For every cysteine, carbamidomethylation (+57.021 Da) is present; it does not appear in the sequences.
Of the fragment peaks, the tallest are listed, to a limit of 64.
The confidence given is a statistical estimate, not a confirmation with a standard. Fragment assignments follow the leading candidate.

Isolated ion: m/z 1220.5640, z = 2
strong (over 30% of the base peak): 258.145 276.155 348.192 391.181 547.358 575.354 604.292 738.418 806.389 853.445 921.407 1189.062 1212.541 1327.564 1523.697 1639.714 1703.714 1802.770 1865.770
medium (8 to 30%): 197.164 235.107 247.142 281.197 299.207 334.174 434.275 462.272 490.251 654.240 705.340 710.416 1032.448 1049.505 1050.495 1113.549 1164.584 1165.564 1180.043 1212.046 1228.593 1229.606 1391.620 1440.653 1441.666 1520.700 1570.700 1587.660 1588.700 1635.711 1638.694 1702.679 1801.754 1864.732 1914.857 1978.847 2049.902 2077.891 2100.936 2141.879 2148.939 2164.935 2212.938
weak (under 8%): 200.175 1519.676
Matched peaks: 1212.541 y10 | 1327.564 y11 | 391.181 y3 | 806.389 y7 | 575.354 b5 | 1865.770 y15 | 276.155 y2 | 853.445 b7 | 921.407 y8 | 738.418 b6 | 604.292 y5 | 258.145 y2-H2O | 547.358 a5 | 348.192 internal-AYL | 1914.857 y16-CH4SO | 1113.549 b9 | 1978.847 y16 | 1441.666 y12 iso1 | 1229.606 b10 iso1 | 299.207 b3 | 490.251 y4 | 1228.593 b10 | 705.340 y6 | 1032.448 y9-NH3 | 334.174 internal-VAY | 1587.660 y13 | 1440.653 y12 | 434.275 a4 | 462.272 b4 | 1702.679 y14 | 235.107 internal-AY | 1164.584 b10-CH4SO | 2141.879 y17 | 2164.935 b18 | 1212.046 prec-NH3(2+) | 281.197 b3-H2O | 2212.938 y18 | 200.175 a2
What it could be:
- KVAYLYDM[+15.9949]IDYQDTTNVDEK, very high, 99%
Theoretical neutral mass: 2439.1152 Da | Precursor mass error: -0.7 ppm | Bond coverage: 16 of 19 | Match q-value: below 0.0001 | Neutral mass: 2439.113 Da

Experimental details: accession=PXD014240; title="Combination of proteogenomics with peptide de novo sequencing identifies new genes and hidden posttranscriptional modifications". In terms of species, the sample is from Sordaria macrospora. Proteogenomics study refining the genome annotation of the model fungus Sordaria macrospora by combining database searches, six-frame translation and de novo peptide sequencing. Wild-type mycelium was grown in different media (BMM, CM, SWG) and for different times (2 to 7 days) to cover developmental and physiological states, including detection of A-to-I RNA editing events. Recorded for this sample: strain: R19027 (wild type); genotype: wild type; genome: PRJNA391581; material: mycelium; time: 7 days; medium: BMM liquid medium; method: trypsin digestion, pH 8. Proteins were subjected to digestion with trypsin.